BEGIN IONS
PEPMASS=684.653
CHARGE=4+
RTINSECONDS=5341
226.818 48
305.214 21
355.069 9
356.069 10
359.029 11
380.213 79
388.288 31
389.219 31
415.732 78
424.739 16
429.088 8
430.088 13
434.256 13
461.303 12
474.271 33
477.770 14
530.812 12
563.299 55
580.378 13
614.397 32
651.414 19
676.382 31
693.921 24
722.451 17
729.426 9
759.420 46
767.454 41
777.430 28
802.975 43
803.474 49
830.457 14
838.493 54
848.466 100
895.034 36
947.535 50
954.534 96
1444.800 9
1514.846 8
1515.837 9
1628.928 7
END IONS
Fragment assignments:
| m/z | ion |
|---|---|
| 614.397 | y5 |
| 729.426 | y6 +D |
| 954.534 | y8 +PQ |
| 477.770 | y8++ |
| 693.921 | y9++ +K[+304.2071] |
| 767.454 | y10++ +F |
| 802.975 | y11++ +A |
| 838.493 | y12++ +A |
| 895.034 | y13++ +L |
| 434.256 | b1 +[+304.2071]-E |
| 563.299 | b2 +E |
| 676.382 | b3 +I |
| 777.430 | b4 +T |
| 848.466 | b5 +A |
| 947.535 | b6 +V |
| 759.420 | b4-H2O |
| 830.457 | b5-H2O |
| 580.378 | internal-FK[+304.2071] |
| 651.414 | internal-AFK[+304.2071] |
| 722.451 | internal-AAFK[+304.2071] |
| 305.214 | cleaved tag |
| 803.474 | y11++ M+1 |
Interpretation: [+304.2071]-EEITAVLAAFK[+304.2071]PQDQVVLR
Chance of being right: 0.99
Elemental formula: C112[13C]14H209N27[15N]4O35 | Theoretical neutral mass: 2734.5878 Da | Intensity explained: 65% | Bonds covered: 13 of 18 | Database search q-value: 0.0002 | Precursor neutral mass: 2734.583 Da | Stretches of unproven order: P12-Q13, Q15-R19

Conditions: Digestion: trypsin. These spectra were measured on Orbitrap Fusion Lumos.